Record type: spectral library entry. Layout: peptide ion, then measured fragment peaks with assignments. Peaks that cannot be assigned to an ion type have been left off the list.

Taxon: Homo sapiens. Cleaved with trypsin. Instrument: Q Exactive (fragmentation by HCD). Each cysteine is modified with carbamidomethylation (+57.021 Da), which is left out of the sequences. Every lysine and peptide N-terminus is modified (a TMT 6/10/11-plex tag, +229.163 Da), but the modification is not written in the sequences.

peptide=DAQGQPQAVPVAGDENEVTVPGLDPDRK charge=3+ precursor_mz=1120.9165
226.12=18 = QP internal
230.17=7 = cleaved tag
266.69=9 = y2(2+)
268.17=4 = AVP internal
297.16=22 = PQA internal
345.20=14 = b1
372.73=63 = y4(2+)
396.23=5 = PQAV internal
416.23=5 = b2
440.21=6 = PVAGD internal
532.38=24 = y2
544.29=24 = b3
563.82=25 = y8(2+)
601.32=15 = b4
701.38=18 = a5
727.43=6 = y4-NH3
729.37=100 = b5
744.46=80 = y4
954.48=9 = b7
1025.52=36 = b8
1119.08=8 = y19(2+)
1124.59=50 = b9
1126.64=45 = y8
1225.71=5 = y9
1326.76=9 = y10
1425.83=7 = y11
1536.86=6 = y12-H2O
Est. probability: 0.99